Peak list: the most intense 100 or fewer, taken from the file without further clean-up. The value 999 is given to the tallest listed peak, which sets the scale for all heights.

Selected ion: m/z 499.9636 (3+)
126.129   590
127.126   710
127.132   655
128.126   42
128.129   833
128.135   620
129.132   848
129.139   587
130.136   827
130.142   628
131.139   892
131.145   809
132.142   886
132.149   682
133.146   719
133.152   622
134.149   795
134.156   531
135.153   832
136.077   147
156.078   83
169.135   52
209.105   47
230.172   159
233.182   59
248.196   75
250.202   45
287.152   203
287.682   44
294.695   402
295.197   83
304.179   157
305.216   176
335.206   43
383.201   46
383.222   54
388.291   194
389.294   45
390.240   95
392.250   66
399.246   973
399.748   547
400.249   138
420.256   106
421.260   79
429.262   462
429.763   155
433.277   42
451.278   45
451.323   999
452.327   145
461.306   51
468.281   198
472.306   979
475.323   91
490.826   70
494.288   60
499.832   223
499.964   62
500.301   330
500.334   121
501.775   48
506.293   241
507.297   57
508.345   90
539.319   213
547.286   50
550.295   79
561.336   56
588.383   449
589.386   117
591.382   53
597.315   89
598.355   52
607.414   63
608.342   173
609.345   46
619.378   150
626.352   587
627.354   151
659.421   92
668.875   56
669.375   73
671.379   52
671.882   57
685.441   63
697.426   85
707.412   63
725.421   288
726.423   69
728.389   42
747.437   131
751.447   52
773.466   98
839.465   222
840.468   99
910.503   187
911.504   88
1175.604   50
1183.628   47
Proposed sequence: [+304.2071]-YASVNAHK[+304.2071]
Assignment confidence: firm
Intensity explained: 71%; Backbone bonds with an ion: 7 of 7
Explained peaks:
451.323 → y1
131.139 → reporter ion
132.142 → reporter ion
129.132 → reporter ion
128.129 → reporter ion
135.153 → reporter ion
130.136 → reporter ion
131.145 → reporter ion
134.149 → reporter ion
133.146 → reporter ion
127.126 → reporter ion
132.149 → reporter ion
127.132 → reporter ion
130.142 → reporter ion
133.152 → reporter ion
128.135 → reporter ion
126.129 → reporter ion
129.139 → reporter ion
626.352 → b3
134.156 → reporter ion
588.383 → y2
294.695 → y2(2+)
725.421 → b4
839.465 → b5
539.319 → b2
468.281 → b1
910.503 → b6
305.216 → tag ion
608.342 → b3-18
627.354 → b3 13C
136.077 → imm Y
452.327 → y1 13C
589.386 → y2 13C
840.468 → b5 13C
773.466 → y4
659.421 → y3
911.504 → b6 13C
697.426 → a4
295.197 → y2(2+) 13C
726.423 → b4 13C
707.412 → b4-18
499.964 → prec(3+)
494.288 → prec-17(3+)
598.355 → a3
609.345 → b3-18 13C
128.126 → reporter ion

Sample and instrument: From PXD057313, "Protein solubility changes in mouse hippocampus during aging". The sample was prepared from Mus musculus. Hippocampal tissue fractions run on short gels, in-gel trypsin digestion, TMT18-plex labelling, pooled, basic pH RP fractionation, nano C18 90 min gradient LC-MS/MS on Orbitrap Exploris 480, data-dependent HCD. The sample: run type: fraction series; material: hippocampus; fraction: 6. Proteolytic enzyme: trypsin. Instrument used: Orbitrap Exploris 480. Fragmentation used: HCD.